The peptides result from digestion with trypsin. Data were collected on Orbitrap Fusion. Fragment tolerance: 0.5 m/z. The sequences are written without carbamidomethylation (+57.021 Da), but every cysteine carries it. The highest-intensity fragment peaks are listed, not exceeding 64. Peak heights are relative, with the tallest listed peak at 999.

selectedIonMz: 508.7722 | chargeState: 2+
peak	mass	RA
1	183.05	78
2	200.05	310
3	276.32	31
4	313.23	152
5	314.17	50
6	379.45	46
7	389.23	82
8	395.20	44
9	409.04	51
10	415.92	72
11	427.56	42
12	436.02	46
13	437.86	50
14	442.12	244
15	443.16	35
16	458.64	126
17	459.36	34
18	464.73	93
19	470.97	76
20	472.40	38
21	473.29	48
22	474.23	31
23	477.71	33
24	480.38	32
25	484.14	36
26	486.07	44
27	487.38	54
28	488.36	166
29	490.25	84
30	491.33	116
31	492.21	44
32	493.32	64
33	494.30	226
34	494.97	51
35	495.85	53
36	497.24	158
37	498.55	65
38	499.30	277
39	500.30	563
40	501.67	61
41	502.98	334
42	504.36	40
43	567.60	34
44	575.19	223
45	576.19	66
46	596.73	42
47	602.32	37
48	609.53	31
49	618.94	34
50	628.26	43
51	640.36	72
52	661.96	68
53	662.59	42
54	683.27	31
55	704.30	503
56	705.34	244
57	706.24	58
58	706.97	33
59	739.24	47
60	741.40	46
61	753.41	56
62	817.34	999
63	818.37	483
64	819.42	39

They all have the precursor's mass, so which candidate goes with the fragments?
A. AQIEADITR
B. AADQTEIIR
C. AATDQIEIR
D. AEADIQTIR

It's A: AQIEADITR. Ion matches (b and y): 13 for A, 3 for B, 3 for C and 5 for D.

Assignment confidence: 99%
Peak assignments:
183.05	b2-NH3
200.05	b2
313.23	b3
389.23	y3
442.12	b4
443.16	b4 iso1
504.36	y4
575.19	y5
576.19	y5 iso1
628.26	b6
704.30	y6
705.34	y6 iso1
741.40	b7
817.34	y7
818.37	y7 iso1